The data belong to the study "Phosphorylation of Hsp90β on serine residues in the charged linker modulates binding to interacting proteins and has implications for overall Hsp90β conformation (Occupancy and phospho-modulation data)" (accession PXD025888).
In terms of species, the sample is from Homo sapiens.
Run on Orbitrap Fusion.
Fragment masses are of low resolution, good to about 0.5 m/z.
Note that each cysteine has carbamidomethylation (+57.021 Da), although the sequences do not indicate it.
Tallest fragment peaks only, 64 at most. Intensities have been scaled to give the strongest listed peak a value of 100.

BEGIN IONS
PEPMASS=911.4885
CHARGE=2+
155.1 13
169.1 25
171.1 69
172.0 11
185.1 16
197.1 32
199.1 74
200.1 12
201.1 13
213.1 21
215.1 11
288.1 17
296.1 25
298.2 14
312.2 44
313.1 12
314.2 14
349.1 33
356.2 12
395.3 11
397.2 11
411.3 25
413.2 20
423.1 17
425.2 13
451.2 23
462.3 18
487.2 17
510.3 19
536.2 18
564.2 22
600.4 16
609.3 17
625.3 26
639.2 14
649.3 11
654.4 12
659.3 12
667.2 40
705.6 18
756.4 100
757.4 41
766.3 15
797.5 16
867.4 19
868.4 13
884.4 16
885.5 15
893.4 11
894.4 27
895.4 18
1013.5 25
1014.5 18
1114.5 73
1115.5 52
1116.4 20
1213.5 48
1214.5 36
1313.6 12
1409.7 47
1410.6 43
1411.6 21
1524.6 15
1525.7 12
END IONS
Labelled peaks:
m/z 155.1: y1
m/z 171.1: a2
m/z 199.1: b2
m/z 298.2: b3
m/z 395.3: b4-18
m/z 413.2: b4
m/z 510.3: b5
m/z 609.3: b6
m/z 659.3: y7
m/z 705.6: y14^2
m/z 756.4: y8
m/z 757.4: y8 isotope
m/z 867.4: y9-17
m/z 868.4: y9-17 isotope
m/z 884.4: y9
m/z 1013.5: y10
m/z 1014.5: y10 isotope
m/z 1114.5: y11
m/z 1115.5: y11 isotope
m/z 1213.5: y12
m/z 1214.5: y12 isotope
m/z 1409.7: y14
m/z 1410.6: y14 isotope
m/z 1524.6: y15
Putative peptide: VVVDPVVTEQPSTSSAAK[Label:13C(6)15N(2)]
Est. probability: 0.99
Modifications: a heavy SILAC label on K18; Chemical formula: C72[13C]6H132N18[15N]2O29; Calculated mass: 1820.9611 Da; Precursor mass error: +0.7 ppm; Protein: PH-interacting protein (PHIP, Q8WWQ0); Position in protein: 1511-1528; Organism: Homo sapiens; Neutral mass: 1820.962 Da